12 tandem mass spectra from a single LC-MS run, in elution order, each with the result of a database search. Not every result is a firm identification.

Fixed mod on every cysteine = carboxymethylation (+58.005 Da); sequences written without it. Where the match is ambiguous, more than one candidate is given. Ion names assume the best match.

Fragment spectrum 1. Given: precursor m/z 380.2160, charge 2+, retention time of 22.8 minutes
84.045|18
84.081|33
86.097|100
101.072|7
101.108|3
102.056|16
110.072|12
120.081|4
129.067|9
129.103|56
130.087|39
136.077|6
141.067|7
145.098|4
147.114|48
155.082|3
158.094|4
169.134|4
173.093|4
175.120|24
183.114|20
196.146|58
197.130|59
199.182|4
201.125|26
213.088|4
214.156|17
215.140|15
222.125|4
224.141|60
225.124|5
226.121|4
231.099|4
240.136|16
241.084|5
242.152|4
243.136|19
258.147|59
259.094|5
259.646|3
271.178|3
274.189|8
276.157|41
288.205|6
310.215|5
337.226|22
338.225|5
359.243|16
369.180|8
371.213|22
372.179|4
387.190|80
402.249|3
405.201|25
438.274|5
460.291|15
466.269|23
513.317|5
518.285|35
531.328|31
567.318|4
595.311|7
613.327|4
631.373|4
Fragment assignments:
147.114,y1+ +K
276.157,y2+ +E
405.201,y3+ +E
518.285,y4+ +L
259.646,y4++
242.152,b3+ +IAG
613.327,b6+ +LEE
129.103,y1-H2O+
130.087,y1-NH3+
258.147,y2-H2O+
387.190,y3-H2O+
224.141,b3-H2O+
337.226,b4-H2O+
466.269,b5-H2O+
595.311,b6-H2O+
214.156,a3+
371.213,parent-H2O++
101.072,internal AG-CO
129.067,internal AG
215.140,internal LE-CO
225.124,internal LE-H2O
231.099,internal EE-CO
241.084,internal EE-H2O
243.136,internal LE
259.094,internal EE
372.179,internal LEE
84.045,imm(E-H2O)
84.081,imm(K-NH3)
86.097,imm(L/I)
101.108,imm(K)
102.056,imm(E)
Call: IAGLEEK
Confidence: 70%
Other contenders: none close

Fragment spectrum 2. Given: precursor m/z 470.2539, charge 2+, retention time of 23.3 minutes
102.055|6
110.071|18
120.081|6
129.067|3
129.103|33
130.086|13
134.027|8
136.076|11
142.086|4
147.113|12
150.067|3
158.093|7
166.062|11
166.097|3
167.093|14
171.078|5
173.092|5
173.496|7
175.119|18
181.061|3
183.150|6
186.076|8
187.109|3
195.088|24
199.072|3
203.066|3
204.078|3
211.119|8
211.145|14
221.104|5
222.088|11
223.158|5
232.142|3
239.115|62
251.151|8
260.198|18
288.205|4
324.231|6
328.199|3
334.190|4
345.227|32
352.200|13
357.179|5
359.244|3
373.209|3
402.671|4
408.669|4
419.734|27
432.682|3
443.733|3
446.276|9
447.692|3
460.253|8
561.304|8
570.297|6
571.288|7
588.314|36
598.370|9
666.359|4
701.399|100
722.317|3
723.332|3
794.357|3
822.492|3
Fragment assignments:
175.119,y1+ +R
232.142,y2+ +G
345.227,y3+ +L
460.253,y4+ +D
588.314,y5+ +Q
701.399,y6+ +L
419.734,y7++ +H
239.115,b2+ +TH
352.200,b3+ +L
158.093,y1-NH3+
328.199,y3-NH3+
570.297,y5-H2O+
571.288,y5-NH3+
221.104,b2-H2O+
334.190,b3-H2O+
211.119,a2+
223.158,internal HL-CO
251.151,internal HL
357.179,internal LQD
110.071,imm(H)
Call: THLQDLGR
Confidence: 99%
Other contenders: none close

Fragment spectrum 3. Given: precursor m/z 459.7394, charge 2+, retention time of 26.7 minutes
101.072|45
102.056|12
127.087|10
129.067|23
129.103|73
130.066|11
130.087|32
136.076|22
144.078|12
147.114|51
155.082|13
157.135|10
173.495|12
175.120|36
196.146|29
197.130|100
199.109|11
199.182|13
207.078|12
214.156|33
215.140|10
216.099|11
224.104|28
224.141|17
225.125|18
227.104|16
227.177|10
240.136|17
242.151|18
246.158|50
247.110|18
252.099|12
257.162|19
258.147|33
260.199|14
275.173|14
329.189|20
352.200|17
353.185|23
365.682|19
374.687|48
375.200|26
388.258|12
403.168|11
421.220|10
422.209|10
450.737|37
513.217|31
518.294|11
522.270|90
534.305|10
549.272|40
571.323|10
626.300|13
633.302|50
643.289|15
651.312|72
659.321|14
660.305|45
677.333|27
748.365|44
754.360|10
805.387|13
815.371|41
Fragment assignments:
147.114,y1+ +K
275.173,y2+ +Q
388.258,y3+ +L
549.272,y4+ +C
677.333,y5+ +Q
242.151,b2+ +QI
129.103,y1-H2O+
130.087,y1-NH3+
257.162,y2-H2O+
258.147,y2-NH3+
660.305,y5-NH3+
224.141,b2-H2O+
225.125,b2-NH3+
352.200,b3-H2O+
353.185,b3-NH3+
513.217,b4-H2O+
626.300,b5-H2O+
754.360,b6-H2O+
101.072,a1+
214.156,a2+
450.737,parent-H2O++
403.168,internal IQC
Call: QIQCLQK
Confidence: 98%
Other contenders: none close
Probable co-eluting peptide: NGPEFEAR, 2+, precursor 460.22. Ions: y1+ 175.120, y2+ 246.158, y3+ 375.200, y4+ 522.270, y5+ 651.312, y6+ 748.365, y7+ 805.387

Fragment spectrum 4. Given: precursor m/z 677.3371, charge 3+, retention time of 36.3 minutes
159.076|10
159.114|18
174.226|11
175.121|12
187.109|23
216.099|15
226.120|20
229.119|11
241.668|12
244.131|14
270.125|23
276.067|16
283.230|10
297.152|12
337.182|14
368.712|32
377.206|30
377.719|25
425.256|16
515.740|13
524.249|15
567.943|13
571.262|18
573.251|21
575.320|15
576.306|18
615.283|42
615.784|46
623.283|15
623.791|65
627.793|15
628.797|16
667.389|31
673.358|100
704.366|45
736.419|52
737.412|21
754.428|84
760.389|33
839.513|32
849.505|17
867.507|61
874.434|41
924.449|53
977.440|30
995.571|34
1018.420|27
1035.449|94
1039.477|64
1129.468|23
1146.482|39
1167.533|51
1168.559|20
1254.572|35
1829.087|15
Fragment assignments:
377.206,y3+ +TEK
576.306,y5+ +AQ
673.358,y6+ +P
337.182,y6++
760.389,y7+ +S
874.434,y8+ +N
1035.449,y9+ +C
667.389,b6+
754.428,b7+ +S
377.719,b7++
867.507,b8+ +L
995.571,b9+ +Q
244.131,y4-H2O++
1018.420,y9-NH3+
1146.482,y10-NH3+
573.251,y10-H2O++
736.419,b7-H2O+
368.712,b7-H2O++
849.505,b8-H2O+
425.256,b8-H2O++
839.513,a8+
276.067,internal CN
Call: QRPLTASLQCNSPAQTEK
Confidence: 99%
Other contenders: none close
Probable co-eluting peptide: VSGADGYETEGIR, 2+, precursor 677.32. Ions: y1+ 175.121, b2+ 187.109, y5+ 575.320, y6+ 704.366, y8+ 924.449, y9+ 1039.477, y11+ 1167.533, y12+ 1254.572

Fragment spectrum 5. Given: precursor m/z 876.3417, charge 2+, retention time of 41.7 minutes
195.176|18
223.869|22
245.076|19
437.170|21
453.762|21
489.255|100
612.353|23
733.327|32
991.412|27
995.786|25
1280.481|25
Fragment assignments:
489.255,y4+
733.327,y6+ +ED
991.412,y8+ +EE
1280.481,y10+ +CQ
245.076,b2+ +ED
Call: EDLNCQEEEDPMNK
Confidence: 90%
Other contenders: none close

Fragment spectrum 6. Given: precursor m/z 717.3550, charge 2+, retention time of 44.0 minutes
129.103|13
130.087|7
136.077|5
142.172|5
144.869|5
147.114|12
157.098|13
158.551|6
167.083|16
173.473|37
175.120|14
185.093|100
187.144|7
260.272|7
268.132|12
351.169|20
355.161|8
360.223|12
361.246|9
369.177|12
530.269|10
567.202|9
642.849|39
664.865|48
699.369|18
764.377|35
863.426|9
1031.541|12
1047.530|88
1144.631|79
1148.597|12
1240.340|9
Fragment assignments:
175.120,y1+ +R
530.269,y5+
764.377,y7+ +FS
863.426,y8+ +V
1047.530,y10+ +PS
185.093,b2+ +SP
167.083,b2-H2O+
268.132,b3-H2O+
369.177,b4-H2O+
157.098,a2+
Call: SPTTPSVFSPSGNR
Confidence: 90%
Other contenders: none close

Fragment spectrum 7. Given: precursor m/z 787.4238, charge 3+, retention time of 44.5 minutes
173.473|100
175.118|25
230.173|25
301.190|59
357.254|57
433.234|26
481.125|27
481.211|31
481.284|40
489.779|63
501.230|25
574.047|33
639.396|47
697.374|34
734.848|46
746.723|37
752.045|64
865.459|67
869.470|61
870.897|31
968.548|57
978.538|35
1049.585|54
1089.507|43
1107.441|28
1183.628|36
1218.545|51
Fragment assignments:
357.254,y3+ +PIK
639.396,y7+
869.470,y9+ +TE
968.548,y10+ +V
1183.628,y12+ +SQ
697.374,b7+
865.459,b9+ +PA
433.234,b9++
978.538,b10+ +I
489.779,b10++
1049.585,b11+ +A
481.284,internal PAIAQ
Call: SPRPTSAPAIAQSQVTEGPGAPIK
Confidence: 90%
Other contenders: none close

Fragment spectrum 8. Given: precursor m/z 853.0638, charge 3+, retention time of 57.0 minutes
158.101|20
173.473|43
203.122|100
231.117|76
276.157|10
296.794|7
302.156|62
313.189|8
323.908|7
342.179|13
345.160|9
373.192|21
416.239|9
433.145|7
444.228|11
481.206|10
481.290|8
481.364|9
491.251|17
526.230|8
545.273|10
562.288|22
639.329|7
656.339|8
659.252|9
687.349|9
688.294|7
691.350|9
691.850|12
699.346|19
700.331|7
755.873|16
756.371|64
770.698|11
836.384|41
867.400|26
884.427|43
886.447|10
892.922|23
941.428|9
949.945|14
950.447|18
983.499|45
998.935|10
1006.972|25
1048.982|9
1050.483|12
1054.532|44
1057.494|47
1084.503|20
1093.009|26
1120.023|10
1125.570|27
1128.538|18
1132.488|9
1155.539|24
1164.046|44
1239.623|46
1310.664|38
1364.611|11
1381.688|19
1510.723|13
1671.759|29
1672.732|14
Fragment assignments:
276.157,y2+ +EK
491.251,y4+ +SQ
562.288,y5+ +A
699.346,y6+ +H
756.371,y7+ +G
884.427,y8+ +Q
983.499,y9+ +V
1054.532,y10+ +A
1125.570,y11+ +A
1239.623,y12+ +N
1310.664,y13+ +A
1381.688,y14+ +A
691.350,y14++
1510.723,y15+ +E
755.873,y15++
1671.759,y16+ +C
836.384,y16++
892.922,y17++ +L
949.945,y18++ +N
1006.972,y19++ +N
1057.494,y20++ +T
1093.009,y21++ +A
1128.538,y22++ +A
1164.046,y23++ +A
231.117,b2+ +MV
302.156,b3+ +A
373.192,b4+ +A
444.228,b5+ +A
545.273,b6+ +T
886.447,b9+ +NNL
867.400,y8-NH3+
941.428,y18-NH3++
1048.982,y20-NH3++
1084.503,y21-NH3++
1120.023,y22-NH3++
1155.539,y23-NH3++
203.122,a2+
313.189,internal VAAA
342.179,internal NNL
433.145,internal CEAA
691.850,y14++ isotope
950.447,y18++ isotope
Call: MVAAATNNLCEAANAAVQGHASQEK
Confidence: 99%
Other contenders: none close

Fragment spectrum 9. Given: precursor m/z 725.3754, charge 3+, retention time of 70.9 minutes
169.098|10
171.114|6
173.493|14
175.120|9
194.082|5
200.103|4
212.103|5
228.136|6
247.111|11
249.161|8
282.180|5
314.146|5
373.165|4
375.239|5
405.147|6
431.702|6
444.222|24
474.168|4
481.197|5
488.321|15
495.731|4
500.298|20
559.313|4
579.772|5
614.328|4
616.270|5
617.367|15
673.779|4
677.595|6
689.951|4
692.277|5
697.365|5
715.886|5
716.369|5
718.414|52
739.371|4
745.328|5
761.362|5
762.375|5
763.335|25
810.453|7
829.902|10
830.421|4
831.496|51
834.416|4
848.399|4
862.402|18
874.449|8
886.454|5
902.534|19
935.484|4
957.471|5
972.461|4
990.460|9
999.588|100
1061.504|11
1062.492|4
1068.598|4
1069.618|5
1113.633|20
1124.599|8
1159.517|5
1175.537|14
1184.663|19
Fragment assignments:
175.120,y1+ +R
375.239,y3+ +SL
488.321,y4+ +L
617.367,y5+ +E
718.414,y6+ +T
831.496,y7+ +L
902.534,y8+ +A
999.588,y9+ +P
500.298,y9++
1113.633,y10+ +N
1184.663,y11+ +A
405.147,b3+ +CKD
763.335,b7+
862.402,b8+ +V
431.702,b8++
990.460,b9+ +Q
495.731,b9++
1061.504,b10+ +A
1175.537,b11+ +N
745.328,b7-H2O+
373.165,b7-H2O++
972.461,b9-H2O+
169.098,internal PA
171.114,internal AV
200.103,internal QA
212.103,internal NP
228.136,internal VQ
282.180,internal PAL
314.146,internal QAN
Call: CKDISSAVQANPALTELSLR
Confidence: 99%
Other contenders: none close

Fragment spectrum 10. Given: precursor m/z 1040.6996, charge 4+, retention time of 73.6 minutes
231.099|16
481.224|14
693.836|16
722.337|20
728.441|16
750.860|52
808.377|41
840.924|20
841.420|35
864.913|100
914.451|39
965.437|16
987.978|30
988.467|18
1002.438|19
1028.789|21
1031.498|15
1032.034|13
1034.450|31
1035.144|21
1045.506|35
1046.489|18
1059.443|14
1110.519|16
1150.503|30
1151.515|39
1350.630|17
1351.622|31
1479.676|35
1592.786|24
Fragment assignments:
1031.498,y9+
693.836,y12++ +PEE
722.337,y13++ +G
750.860,y14++ +G
808.377,y15++ +D
864.913,y16++ +I
914.451,y17++ +V
987.978,y18++ +F
1045.506,y19++ +D
1034.450,y28+++
231.099,b2+ +TE
1002.438,b9+
1059.443,b10+ +G
Call: TELESPEESGPPEDEEDAEDFVIDGGPEEAAAKEEEQR
Confidence: 90%
Other contenders: none close

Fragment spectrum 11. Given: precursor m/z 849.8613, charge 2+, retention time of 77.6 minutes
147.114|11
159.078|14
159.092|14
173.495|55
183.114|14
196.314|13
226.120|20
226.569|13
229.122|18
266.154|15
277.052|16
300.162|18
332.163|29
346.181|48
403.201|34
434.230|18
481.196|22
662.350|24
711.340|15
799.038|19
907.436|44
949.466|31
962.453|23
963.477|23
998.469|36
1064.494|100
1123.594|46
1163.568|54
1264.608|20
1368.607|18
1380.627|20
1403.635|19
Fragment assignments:
147.114,y1+ +K
434.230,y4+ +DTA
662.350,y6+ +LD
949.466,y8+ +TW
1064.494,y9+ +D
1163.568,y10+ +V
1264.608,y11+ +T
159.078,b2+ +SA
159.092,imm(W)
Call: SACDTVDTWLDDTAK
Confidence: 99%
Other contenders: none close

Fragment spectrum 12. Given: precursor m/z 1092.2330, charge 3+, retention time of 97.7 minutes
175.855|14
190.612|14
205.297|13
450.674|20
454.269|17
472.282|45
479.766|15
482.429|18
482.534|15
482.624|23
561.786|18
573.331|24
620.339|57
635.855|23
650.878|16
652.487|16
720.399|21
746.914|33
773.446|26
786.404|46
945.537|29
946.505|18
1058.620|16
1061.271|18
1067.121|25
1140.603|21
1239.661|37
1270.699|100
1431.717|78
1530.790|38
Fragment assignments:
472.282,y4+
573.331,y5+ +T
773.446,y7+ +TV
945.537,y9+ +TA
1058.620,y10+ +I
1270.699,y12+ +PD
635.855,y12++
1431.717,y13+ +C
1530.790,y14+ +V
786.404,b8+
1140.603,b12+
1239.661,b13+ +V
454.269,y4-H2O+
Call: VGTETVQAPGSLVISAYAVCPDITATVTPDLK
Confidence: 90%
Other contenders: none close

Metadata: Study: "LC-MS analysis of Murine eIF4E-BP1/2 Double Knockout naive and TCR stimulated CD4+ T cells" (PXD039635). Organism of origin: Mus musculus. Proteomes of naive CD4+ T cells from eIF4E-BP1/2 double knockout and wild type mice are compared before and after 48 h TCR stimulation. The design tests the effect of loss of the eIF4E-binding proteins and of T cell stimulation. Recorded for this sample: material: CD4+ T cells. The proteins had been digested by trypsin. Mass spectrometer used: Orbitrap Fusion.